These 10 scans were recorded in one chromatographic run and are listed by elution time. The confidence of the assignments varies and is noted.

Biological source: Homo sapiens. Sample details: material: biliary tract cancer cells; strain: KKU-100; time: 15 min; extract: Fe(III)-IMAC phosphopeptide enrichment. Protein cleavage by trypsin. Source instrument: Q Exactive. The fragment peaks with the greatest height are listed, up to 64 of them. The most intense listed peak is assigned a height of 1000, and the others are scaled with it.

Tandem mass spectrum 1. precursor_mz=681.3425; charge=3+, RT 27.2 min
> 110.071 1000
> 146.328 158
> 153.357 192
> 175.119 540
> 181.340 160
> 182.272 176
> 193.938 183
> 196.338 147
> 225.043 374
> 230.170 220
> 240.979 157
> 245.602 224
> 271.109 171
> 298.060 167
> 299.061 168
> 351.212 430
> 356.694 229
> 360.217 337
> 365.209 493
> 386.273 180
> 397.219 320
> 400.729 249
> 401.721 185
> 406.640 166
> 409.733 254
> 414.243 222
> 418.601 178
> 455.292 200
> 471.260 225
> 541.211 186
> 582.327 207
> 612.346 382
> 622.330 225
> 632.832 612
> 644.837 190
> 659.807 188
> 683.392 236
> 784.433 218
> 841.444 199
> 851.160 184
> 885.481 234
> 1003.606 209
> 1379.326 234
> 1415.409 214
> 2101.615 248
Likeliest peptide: (+229.16)-RS(+79.97)HHAASTTTAPTPAAR
P(correct): 0.98
Modified residues: a TMT 6/10/11-plex tag on the N-terminus and phosphorylation on S2 | Elemental formula: C79[13C]4H138N28[15N]O29P | Explained intensity: 39% | Bond coverage: 7 of 16 | Residues the ladder does not order: S2-T8, P12-T13, P14-A16
Annotation: imm(H) = 110.071, y1 = 175.119, tag ion = 230.170, b4-H3PO4++ = 365.209, b1 = 386.273, y4-NH3 = 397.219, b5-H3PO4++ = 400.729, y4 = 414.243, b2-H3PO4 = 455.292, y6 = 612.346, y7 = 683.392, y8 = 784.433, y9 = 885.481

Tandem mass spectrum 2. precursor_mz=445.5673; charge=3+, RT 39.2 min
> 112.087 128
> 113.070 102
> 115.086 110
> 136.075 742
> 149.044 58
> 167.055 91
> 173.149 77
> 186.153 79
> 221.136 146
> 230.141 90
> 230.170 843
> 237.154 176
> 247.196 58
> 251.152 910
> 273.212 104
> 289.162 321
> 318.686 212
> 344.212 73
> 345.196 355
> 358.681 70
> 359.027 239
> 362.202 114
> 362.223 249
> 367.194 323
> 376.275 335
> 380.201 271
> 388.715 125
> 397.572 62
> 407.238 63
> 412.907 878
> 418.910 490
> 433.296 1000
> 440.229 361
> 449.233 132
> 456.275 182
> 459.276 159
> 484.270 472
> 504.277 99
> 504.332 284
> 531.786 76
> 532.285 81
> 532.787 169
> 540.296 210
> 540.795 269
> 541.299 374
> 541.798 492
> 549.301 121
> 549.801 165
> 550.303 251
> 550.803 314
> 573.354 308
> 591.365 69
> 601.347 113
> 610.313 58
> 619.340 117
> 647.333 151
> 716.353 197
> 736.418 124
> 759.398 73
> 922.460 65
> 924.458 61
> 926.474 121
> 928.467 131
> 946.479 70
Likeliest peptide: (+229.16)-DRYS(+79.97)AGK(+229.16)
P(correct): 0.98
Modified residues: a TMT 6/10/11-plex tag on the N-terminus, phosphorylation on S4 and a TMT 6/10/11-plex tag on K7 | Elemental formula: C49[13C]8H94N13[15N]2O19P | Explained intensity: 46% | Bond coverage: 5 of 6 | Residues the ladder does not order: Y3-S4
Annotation: imm(R-NH3) = 112.087, imm(Y) = 136.075, tag ion = 230.170, b2++ = 251.152, b1 = 345.196, b4-H3PO4++ = 367.194, y1 = 376.275, prec-H3PO4+++ = 412.907, y2 = 433.296, b2-NH3 = 484.270, y3 = 504.332, y4-H3PO4 = 573.354, b3-NH3 = 647.333, y5-H3PO4 = 736.418

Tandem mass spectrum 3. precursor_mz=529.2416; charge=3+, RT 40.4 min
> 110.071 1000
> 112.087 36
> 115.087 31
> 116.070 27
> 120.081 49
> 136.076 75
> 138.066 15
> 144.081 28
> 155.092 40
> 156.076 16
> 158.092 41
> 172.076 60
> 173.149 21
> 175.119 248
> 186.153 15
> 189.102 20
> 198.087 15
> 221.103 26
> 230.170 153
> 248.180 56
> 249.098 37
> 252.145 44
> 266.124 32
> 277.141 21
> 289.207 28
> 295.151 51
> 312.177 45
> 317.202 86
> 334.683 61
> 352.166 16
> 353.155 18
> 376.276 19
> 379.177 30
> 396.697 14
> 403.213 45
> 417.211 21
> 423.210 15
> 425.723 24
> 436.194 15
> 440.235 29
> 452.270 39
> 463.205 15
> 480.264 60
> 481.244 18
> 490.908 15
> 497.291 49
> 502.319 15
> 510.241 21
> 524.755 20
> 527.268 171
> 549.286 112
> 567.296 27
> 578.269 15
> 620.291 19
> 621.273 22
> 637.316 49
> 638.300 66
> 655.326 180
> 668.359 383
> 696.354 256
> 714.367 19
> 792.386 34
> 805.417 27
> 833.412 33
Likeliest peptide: (+229.16)-SYS(+79.97)FHQSQHR
P(correct): 0.99
Modified residues: a TMT 6/10/11-plex tag on the N-terminus and phosphorylation on S3 | Elemental formula: C63[13C]4H98N20[15N]O22P | Explained intensity: 70% | Bond coverage: 8 of 9 | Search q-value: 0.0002 | Residues the ladder does not order: S3-F4
Annotation: imm(H) = 110.071, imm(R-NH3) = 112.087, imm(F) = 120.081, imm(Y) = 136.076, y1-NH3 = 158.092, y1 = 175.119, tag ion = 230.170, internal-HQ = 266.124, a1 = 289.207, y2-NH3 = 295.151, y2 = 312.177, b1 = 317.202, internal-HQS = 353.155, y6++ = 396.697, b5-H3PO4++ = 417.211, y3-NH3 = 423.210, y3 = 440.235, a2 = 452.270, b2 = 480.264, b6-H3PO4++ = 481.244, y4-NH3 = 510.241, b7-H3PO4++ = 524.755, y4 = 527.268, b3-H3PO4 = 549.286, y5-H2O = 637.316, y5-NH3 = 638.300, y5 = 655.326, b4-H3PO4 = 696.354, y6 = 792.386, b5-H3PO4 = 833.412

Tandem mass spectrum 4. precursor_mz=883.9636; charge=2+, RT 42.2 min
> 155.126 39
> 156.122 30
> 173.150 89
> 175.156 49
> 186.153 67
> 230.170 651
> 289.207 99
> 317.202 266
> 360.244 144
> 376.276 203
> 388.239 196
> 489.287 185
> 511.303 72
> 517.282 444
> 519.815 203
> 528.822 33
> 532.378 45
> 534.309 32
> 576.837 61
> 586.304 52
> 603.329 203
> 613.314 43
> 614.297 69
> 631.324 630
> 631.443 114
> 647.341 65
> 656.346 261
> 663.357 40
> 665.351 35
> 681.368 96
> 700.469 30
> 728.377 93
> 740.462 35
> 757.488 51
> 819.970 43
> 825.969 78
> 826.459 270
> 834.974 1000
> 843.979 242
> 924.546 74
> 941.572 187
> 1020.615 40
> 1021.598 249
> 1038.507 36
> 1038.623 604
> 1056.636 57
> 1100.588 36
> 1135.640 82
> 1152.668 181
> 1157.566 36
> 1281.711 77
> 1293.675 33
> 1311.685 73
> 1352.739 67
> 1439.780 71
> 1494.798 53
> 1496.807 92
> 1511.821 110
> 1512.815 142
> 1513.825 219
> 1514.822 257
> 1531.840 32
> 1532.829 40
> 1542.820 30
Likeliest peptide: (+229.16)-SAENPPSGS(+79.97)VRK(+229.16)
P(correct): 0.95
Modified residues: a TMT 6/10/11-plex tag on the N-terminus, phosphorylation on S9 and a TMT 6/10/11-plex tag on K12 | Elemental formula: C66[13C]8H126N19[15N]2O26P | Explained intensity: 65% | Bond coverage: 8 of 11 | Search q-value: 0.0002 | Residues the ladder does not order: P6-S9
Annotation: tag ion = 230.170, a1 = 289.207, b1 = 317.202, a2 = 360.244, y1 = 376.276, b2 = 388.239, a3 = 489.287, b3 = 517.282, y8-H3PO4++ = 519.815, y2 = 532.378, y9-H3PO4++ = 576.837, a4 = 603.329, b4-H2O = 613.314, b4-NH3 = 614.297, b4 = 631.324, y3 = 631.443, b11-H3PO4++ = 647.341, y4-H3PO4 = 700.469, b5 = 728.377, y5-H3PO4 = 757.488, prec-H3PO4++ = 834.974, y7-H3PO4 = 941.572, b9-H3PO4 = 1038.507, y8-H3PO4 = 1038.623, y9-H3PO4 = 1152.668, y10-H3PO4 = 1281.711, b11-H3PO4 = 1293.675, y11-H3PO4 = 1352.739

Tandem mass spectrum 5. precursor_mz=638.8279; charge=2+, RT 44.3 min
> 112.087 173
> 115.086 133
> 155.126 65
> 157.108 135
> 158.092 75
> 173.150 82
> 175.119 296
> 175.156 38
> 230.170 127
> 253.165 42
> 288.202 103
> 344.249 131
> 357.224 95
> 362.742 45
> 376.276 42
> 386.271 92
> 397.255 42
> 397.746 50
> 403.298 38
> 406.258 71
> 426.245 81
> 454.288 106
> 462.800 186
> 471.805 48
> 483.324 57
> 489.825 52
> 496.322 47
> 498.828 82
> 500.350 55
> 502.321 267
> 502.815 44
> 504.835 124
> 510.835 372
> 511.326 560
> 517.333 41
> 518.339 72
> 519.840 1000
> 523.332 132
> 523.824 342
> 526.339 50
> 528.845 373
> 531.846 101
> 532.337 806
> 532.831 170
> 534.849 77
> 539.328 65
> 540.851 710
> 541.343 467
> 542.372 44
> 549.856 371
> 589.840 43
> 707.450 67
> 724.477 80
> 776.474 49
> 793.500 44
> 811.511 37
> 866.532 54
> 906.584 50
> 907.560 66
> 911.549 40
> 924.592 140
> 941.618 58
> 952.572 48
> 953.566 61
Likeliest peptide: (+229.16)-RRLS(+79.97)S(+79.97)LR
P(correct): 0.90
Modified residues: a TMT 6/10/11-plex tag on the N-terminus, phosphorylation on S4 and phosphorylation on S5 | Elemental formula: C44[13C]4H92N17[15N]O18P2 | Explained intensity: 14% | Bond coverage: 4 of 6 | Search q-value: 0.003 | Residues the ladder does not order: L3-S5
Annotation: imm(R-NH3) = 112.087, y1-H2O = 157.108, y1-NH3 = 158.092, y1 = 175.119, tag ion = 230.170, y2 = 288.202, y3-H3PO4 = 357.224, b4-H3PO4++ = 362.742, b1 = 386.271, b2 = 542.372, prec-H3PO4++ = 589.840, b4-H3PO4 = 724.477

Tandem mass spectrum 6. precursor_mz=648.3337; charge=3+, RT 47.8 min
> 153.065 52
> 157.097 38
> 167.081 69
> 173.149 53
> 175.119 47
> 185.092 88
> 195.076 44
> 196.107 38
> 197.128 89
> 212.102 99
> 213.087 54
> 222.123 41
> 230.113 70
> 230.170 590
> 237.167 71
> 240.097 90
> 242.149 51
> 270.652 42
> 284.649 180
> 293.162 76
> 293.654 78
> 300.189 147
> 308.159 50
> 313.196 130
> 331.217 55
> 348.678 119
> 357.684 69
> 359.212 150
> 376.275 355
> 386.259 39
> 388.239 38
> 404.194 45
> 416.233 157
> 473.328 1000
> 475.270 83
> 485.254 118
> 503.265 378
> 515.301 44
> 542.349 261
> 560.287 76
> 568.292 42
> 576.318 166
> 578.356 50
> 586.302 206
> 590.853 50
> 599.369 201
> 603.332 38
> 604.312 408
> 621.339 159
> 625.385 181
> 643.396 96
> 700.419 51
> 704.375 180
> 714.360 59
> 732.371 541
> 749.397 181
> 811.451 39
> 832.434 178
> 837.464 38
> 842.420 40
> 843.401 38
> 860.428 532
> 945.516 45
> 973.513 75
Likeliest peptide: (+229.16)-EGSTQQLQTTS(+79.97)PK(+229.16)
P(correct): 0.95
Modified residues: a TMT 6/10/11-plex tag on the N-terminus, phosphorylation on S11 and a TMT 6/10/11-plex tag on K13 | Elemental formula: C73[13C]8H138N19[15N]2O31P | Explained intensity: 68% | Bond coverage: 10 of 12 | Residues the ladder does not order: T9-S11
Annotation: internal-TQ-H2O = 212.102, internal-TQ = 230.113, tag ion = 230.170, y2++ = 237.167, internal-QL = 242.149, a1 = 331.217, b1 = 359.212, y1 = 376.275, a2 = 388.239, b2 = 416.233, y2 = 473.328, a3 = 475.270, b3-H2O = 485.254, b3 = 503.265, y3-H3PO4 = 542.349, a4 = 576.318, b4-H2O = 586.302, b4 = 604.312, y4-H3PO4 = 643.396, a5 = 704.375, b5-H2O = 714.360, b5 = 732.371, a6 = 832.434, y5 = 842.420, b6-NH3 = 843.401, b6 = 860.428, a7 = 945.516, b7 = 973.513

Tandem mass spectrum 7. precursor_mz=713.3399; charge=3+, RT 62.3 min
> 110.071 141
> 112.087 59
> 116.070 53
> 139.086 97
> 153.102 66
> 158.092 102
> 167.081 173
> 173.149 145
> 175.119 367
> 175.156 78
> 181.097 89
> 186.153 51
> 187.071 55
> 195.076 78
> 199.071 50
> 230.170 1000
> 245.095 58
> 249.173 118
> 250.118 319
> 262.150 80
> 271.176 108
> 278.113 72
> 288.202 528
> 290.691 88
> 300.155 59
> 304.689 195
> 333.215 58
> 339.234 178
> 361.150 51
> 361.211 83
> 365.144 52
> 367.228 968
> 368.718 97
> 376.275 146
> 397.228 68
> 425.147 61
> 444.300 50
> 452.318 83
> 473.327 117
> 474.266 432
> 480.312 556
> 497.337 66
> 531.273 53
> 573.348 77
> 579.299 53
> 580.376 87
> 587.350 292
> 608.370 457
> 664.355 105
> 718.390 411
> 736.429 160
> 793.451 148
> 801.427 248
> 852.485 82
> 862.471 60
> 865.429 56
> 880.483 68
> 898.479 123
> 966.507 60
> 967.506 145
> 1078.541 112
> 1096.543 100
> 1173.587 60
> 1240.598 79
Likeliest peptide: (+229.16)-HLQQGSES(+79.97)PM(+15.99)MIGELR
P(correct): 0.95
Modified residues: a TMT 6/10/11-plex tag on the N-terminus, phosphorylation on S8 and oxidation on M10 | Elemental formula: C83[13C]4H146N24[15N]O31PS2 | Explained intensity: 71% | Bond coverage: 12 of 15 | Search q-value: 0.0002 | Residues the ladder does not order: E7-P9, G13-E14
Annotation: imm(H) = 110.071, imm(R-NH3) = 112.087, y1-NH3 = 158.092, y1 = 175.119, internal-GE = 187.071, tag ion = 230.170, internal-PM(+15.99) = 245.095, y2-NH3 = 271.176, y2 = 288.202, internal-IGE = 300.155, b3++ = 304.689, a1 = 339.234, b1 = 367.228, b4++ = 368.718, b5++ = 397.228, a2 = 452.318, y4 = 474.266, b2 = 480.312, a3 = 580.376, y5 = 587.350, b3 = 608.370, y6 = 718.390, b4 = 736.429, b5 = 793.451, y7-CH4SO = 801.427, a6 = 852.485, b6-H2O = 862.471, y7 = 865.429, b6 = 880.483, y8-CH4SO = 898.479, b8-H3PO4 = 1078.541

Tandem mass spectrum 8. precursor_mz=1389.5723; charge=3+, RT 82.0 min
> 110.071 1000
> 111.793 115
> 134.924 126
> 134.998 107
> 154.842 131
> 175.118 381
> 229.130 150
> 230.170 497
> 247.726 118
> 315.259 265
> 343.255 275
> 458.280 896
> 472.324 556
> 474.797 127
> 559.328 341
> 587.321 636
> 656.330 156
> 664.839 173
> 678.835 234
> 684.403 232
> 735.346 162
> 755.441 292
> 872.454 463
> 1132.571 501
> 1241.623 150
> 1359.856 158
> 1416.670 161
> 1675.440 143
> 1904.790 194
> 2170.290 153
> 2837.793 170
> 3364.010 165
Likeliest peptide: (+229.16)-IDEPSTPYHSM(+15.99)MGDDEDAC(+57.02)S(+79.97)DTEATEAMAPDILAR
P(correct): 0.25
Next best: (+229.16)-IDEPSTPYHSMM(+15.99)GDDEDAC(+57.02)S(+79.97)DTEATEAMAPDILAR - 0.20; (+229.16)-IDEPSTPYHSM(+15.99)MGDDEDAC(+57.02)SDT(+79.97)EATEAMAPDILAR - 0.15; (+229.16)-IDEPSTPYHSM(+15.99)MGDDEDAC(+57.02)SDTEAT(+79.97)EAMAPDILAR - 0.10
Annotation, assuming the first: imm(H) = 110.071, y1 = 175.118, y2-NH3 = 229.130, tag ion = 230.170, a1 = 315.259, b1 = 343.255, b2 = 458.280, y4 = 472.324, a3 = 559.328, b3 = 587.321, b10++ = 678.835, y6 = 684.403, y7 = 755.441, b6 = 872.454, b8 = 1132.571, y12-NH3 = 1241.623

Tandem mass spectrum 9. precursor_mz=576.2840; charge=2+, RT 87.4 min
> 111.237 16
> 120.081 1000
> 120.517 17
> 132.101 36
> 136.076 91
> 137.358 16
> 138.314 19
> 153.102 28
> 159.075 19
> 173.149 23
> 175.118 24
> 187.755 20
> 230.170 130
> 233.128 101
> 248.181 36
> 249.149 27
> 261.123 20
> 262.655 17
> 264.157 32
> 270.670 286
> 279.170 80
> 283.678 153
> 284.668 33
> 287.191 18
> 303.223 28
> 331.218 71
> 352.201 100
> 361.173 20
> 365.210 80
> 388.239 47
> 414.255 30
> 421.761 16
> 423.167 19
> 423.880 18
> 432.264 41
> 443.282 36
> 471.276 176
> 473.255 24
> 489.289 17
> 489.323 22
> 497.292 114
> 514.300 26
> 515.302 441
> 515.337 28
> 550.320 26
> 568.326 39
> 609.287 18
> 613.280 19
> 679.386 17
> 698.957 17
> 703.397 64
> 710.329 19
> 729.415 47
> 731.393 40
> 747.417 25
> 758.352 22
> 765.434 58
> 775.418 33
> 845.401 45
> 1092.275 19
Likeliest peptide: (+229.16)-TTT(+79.97)PYFL
P(correct): 0.98
Modified residues: a TMT 6/10/11-plex tag on the N-terminus and phosphorylation on T3 | Elemental formula: C49[13C]4H80N8[15N]O17P | Explained intensity: 52% | Bond coverage: 6 of 6 | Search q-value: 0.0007 | Residues the ladder does not order: none
Annotation: imm(F) = 120.081, y1 = 132.101, imm(Y) = 136.076, tag ion = 230.170, internal-PY-CO = 233.128, internal-PY = 261.123, y2 = 279.170, a1 = 303.223, b1 = 331.218, b2-H2O = 414.255, b2 = 432.264, b3-H3PO4 = 515.302, b3 = 613.280, b4 = 710.329, b5-H3PO4 = 775.418

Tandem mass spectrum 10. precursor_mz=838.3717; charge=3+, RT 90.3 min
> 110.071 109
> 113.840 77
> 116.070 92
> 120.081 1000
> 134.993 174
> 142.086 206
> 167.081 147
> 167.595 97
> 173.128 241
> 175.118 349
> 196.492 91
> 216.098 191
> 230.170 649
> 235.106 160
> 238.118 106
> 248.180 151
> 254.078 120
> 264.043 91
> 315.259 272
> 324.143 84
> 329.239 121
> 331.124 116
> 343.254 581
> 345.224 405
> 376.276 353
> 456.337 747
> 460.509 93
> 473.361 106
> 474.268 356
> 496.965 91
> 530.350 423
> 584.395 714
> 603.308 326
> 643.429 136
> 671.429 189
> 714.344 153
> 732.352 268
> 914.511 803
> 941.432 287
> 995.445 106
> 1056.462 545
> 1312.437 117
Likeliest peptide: (+229.16)-ILQSQDFSLDS(+79.97)S(+79.97)AEEEGLR
P(correct): 0.45
Next best: (+229.16)-ILQSQDFS(+79.97)LDS(+79.97)SAEEEGLR - 0.30; (+229.16)-ILQSQDFS(+79.97)LDSS(+79.97)AEEEGLR - 0.20
Annotation, assuming the first: imm(F) = 120.081, y1 = 175.118, internal-QS = 216.098, tag ion = 230.170, internal-FS = 235.106, a1 = 315.259, internal-SQD = 331.124, b1 = 343.254, y3 = 345.224, b2 = 456.337, y4 = 474.268, b3 = 584.395, y5 = 603.308, a4 = 643.429, b4 = 671.429, y6-H2O = 714.344, y6 = 732.352, b6 = 914.511